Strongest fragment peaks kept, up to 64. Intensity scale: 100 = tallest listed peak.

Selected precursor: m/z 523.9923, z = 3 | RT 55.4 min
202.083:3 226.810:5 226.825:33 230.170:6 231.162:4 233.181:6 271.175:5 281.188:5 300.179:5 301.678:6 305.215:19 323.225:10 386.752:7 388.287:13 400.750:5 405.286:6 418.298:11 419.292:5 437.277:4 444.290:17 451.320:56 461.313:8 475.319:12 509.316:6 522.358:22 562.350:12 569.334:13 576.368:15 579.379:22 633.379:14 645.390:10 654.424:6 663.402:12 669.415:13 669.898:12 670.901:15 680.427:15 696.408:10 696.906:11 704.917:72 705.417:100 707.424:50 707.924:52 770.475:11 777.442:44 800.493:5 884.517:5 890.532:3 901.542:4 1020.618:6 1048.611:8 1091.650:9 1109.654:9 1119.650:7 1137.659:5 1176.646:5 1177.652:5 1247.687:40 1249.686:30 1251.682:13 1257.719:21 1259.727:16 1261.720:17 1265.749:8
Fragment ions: 451.320 -> y1+, 522.358 -> y2+, 770.475 -> y4+, 1109.654 -> y7+, 461.313 -> b1+, 231.162 -> b1++, 800.493 -> b4+, 400.750 -> b4++, 901.542 -> b5+, 1048.611 -> b6+, 1119.650 -> b7+, 1091.650 -> y7-H2O+, 271.175 -> b2-NH3++, 654.424 -> b3-NH3+, 884.517 -> b5-NH3+, 1020.618 -> a6+, 305.215 -> whole tag
First choice: (+304.21)-RPLETFAK(+304.21) (confidence 0.99)
Mods: a TMTpro tag on the N-terminus and a TMTpro tag on K8
Precursor mass error: +1.0 ppm
Share of listed intensity explained: 19%
Bond coverage: 5 of 7
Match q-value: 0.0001
Taxon: Bdellovibrio bacteriovorus
Order taken from the database: P2-E4

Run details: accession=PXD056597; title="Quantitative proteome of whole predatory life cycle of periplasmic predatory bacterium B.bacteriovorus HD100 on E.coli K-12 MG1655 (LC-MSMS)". The analysed material came from Bdellovibrio bacteriovorus HD100. Recorded for this sample: strain: HD100 and K-12 MG1655; material: cell pellet; genotype: wild type; medium: Ca/HEPES buffer. For digestion, trypsin was used. Run on Orbitrap Fusion Lumos.